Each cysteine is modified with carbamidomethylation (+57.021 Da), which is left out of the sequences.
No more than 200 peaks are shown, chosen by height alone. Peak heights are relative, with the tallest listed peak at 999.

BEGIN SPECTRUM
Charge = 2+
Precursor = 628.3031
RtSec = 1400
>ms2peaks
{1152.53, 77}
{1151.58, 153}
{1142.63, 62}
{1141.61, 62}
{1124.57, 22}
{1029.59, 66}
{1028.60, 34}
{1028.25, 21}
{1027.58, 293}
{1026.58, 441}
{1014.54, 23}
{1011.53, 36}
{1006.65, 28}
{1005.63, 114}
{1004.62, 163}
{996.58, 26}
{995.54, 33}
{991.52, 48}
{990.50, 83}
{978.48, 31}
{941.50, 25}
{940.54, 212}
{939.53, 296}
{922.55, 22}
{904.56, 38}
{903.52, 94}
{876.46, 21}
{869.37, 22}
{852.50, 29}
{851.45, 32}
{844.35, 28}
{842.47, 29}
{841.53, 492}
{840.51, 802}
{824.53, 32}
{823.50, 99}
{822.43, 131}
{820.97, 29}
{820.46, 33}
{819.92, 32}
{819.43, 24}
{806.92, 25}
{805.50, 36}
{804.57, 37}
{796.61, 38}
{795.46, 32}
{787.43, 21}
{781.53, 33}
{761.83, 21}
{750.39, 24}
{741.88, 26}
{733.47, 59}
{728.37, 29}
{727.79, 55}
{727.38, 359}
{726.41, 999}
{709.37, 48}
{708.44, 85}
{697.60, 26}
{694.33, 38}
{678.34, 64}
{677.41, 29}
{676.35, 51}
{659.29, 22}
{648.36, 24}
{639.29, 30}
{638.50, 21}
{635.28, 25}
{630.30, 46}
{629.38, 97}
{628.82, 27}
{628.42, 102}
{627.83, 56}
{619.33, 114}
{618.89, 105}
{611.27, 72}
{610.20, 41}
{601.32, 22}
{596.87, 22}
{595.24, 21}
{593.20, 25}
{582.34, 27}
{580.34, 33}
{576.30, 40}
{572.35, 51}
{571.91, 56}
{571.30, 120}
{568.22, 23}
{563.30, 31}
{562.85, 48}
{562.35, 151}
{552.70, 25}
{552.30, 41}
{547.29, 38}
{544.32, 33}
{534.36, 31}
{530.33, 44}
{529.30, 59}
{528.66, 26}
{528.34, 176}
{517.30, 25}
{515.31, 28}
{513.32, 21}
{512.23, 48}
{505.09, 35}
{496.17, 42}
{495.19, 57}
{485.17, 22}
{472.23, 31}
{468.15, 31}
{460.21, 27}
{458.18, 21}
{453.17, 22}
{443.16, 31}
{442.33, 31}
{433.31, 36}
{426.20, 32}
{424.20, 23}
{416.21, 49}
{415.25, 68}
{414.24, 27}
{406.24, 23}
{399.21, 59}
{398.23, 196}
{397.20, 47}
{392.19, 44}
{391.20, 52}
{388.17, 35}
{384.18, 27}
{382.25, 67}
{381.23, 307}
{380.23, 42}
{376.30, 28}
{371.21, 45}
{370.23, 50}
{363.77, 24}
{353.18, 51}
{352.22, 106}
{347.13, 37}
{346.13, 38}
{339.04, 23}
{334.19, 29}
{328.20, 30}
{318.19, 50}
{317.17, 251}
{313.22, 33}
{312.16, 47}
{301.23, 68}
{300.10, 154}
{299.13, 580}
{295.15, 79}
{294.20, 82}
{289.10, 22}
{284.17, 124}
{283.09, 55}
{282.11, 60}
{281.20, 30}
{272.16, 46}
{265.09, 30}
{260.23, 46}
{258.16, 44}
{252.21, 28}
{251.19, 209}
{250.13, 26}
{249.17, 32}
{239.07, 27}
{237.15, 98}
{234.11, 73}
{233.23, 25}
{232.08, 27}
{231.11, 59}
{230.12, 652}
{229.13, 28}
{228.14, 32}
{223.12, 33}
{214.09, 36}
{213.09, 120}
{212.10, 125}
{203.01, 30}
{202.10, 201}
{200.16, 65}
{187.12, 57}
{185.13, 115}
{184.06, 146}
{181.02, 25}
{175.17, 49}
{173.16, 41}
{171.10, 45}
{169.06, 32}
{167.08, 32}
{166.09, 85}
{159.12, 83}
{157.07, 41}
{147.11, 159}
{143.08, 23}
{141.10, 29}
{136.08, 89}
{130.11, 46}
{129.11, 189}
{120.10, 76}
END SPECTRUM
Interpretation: NDSVNPTFSFK - confident
Formula: C56H82N14O19
Mass error: +2.8 ppm
Matched intensity: 50%
Backbone bonds with an ion: 9 of 10
Protein: Threonine synthase (Nmar_1549, A9A4Z1)
Protein positions: 95-105
Measured neutral mass: 1254.592 Da
Order taken from the database: P6-T7
Interpreted peaks: 120.10 imm F, 129.11 y1-H2O, 147.11 y1, 202.10 a2, 212.10 b2-H2O, 230.12 b2, 289.10 a3, 294.20 y2, 299.13 b3-H2O, 317.17 b3, 381.23 y3, 382.25 y3 iso1, 388.17 a4, 398.23 b4-H2O, 512.23 b5-H2O, 528.34 y4, 562.35 y10-H2O²⁺, 571.30 y10²⁺, 619.33 precursor-H2O²⁺, 708.44 y6-H2O, 726.41 y6, 727.38 y6 iso1, 822.43 y7-H2O, 840.51 y7, 841.53 y7 iso1, 939.53 y8, 940.54 y8 iso1, 1026.58 y9, 1027.58 y9 iso1, 1141.61 y10

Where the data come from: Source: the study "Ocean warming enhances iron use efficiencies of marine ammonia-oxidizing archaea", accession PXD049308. In terms of species, the sample is from Nitrosopumilus maritimus SCM1. Conditions of this sample: strain: SCM1; material: whole cells; medium: trace metal clean medium with 1 mM ammonia. Digestion enzyme: trypsin. The mass spectrometer used for acquisition was Orbitrap Fusion. Low-resolution MS/MS; allow 0.5 m/z on fragment masses.